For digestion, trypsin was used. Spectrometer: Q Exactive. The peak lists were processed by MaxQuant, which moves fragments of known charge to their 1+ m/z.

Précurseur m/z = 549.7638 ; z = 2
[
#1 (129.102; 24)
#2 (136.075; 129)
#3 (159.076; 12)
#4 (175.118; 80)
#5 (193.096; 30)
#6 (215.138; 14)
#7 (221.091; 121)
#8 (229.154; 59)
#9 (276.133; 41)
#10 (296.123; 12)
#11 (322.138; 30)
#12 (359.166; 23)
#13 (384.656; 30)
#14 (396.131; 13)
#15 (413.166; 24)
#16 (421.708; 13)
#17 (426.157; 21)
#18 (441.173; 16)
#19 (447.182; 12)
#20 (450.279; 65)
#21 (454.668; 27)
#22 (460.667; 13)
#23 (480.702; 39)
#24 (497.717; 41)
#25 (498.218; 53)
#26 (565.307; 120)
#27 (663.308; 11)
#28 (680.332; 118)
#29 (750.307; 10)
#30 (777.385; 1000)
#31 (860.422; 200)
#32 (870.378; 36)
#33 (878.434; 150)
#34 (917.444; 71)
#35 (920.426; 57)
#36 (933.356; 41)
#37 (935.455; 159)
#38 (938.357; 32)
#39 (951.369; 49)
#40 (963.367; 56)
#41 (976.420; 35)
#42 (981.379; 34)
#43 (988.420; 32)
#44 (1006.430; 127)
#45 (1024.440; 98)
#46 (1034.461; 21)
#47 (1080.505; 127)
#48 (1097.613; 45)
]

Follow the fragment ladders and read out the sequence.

The 2+ precursor ion, m/z 549.7638, has neutral mass 1097.513 Da.

y ladder, starting at 19.018 for water plus a proton, read from the C-terminus:
y1 175.118: +156.100 = R
y3 450.279: +275.161 = a gap (could be F + K, in either order)
y4 565.307: +115.028 = D
y5 680.332: +115.025 = D
y6 777.385: +97.053 = P
y7 878.434: +101.049 = T
y8 935.455: +57.021 = G
The whole peptide (MH+) lies 163.07 above the last y ion, matching Y

b-ion ladder, read starting at the N-terminus, from a single proton (1.007):
b2 221.091: +220.084 = a gap (could be G + Y, in either order)
b3 322.138: +101.047 = T

Combined: YGTPDD(275.161 Da)R. These steps give only the mass of each gap.

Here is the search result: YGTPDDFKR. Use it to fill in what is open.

- FK: calculated 275.163, observed 275.161
Peptide mass: 1097.514 Da (calculated).

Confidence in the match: 99%
Peak annotations: imm(Y) = 136.075; int(GT) = 159.076; y1 = 175.118; a2 = 193.096; b2 = 221.091; b3 = 322.138; y3 = 450.279; y4 = 565.307; y5-NH3 = 663.308; y5 = 680.332; y6 = 777.385; y7-H2O = 860.422; y7 = 878.434; y8-H2O = 917.444; y8 = 935.455